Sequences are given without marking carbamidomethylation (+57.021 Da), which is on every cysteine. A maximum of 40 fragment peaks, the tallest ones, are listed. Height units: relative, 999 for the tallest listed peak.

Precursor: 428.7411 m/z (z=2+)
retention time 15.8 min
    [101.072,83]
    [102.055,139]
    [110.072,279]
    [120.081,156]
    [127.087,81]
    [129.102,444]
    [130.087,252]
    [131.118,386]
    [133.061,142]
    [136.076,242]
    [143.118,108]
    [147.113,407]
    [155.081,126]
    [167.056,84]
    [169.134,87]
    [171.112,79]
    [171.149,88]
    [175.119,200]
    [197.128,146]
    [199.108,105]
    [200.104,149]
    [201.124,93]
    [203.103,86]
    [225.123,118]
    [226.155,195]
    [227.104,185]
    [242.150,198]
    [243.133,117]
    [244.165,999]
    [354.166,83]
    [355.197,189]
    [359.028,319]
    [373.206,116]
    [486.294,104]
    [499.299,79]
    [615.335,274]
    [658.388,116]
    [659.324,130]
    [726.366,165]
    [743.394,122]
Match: LQELEPK
Confidence: near certain
Chemical formula: C38H65N9O13
Calculated monoisotopic mass: 855.4702 Da
Cleavages seen: 6 of 6
Order taken from the database: none
Annotation: 101.072 is immonium Q | 102.055 is immonium E | 129.102 is y1-H2O | 130.087 is y1-NH3 | 147.113 is y1 | 199.108 is internal EP-CO | 225.123 is b2-NH3 | 226.155 is y2-H2O | 227.104 is internal EP | 242.150 is b2 | 243.133 is internal EL | 244.165 is y2 | 354.166 is b3-NH3 | 355.197 is y3-H2O | 373.206 is y3 | 486.294 is y4 | 615.335 is y5 | 726.366 is y6-NH3 | 743.394 is y6

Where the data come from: Proteolysis: trypsin. Fragment spectra were generated by HCD and measured on Q Exactive HF.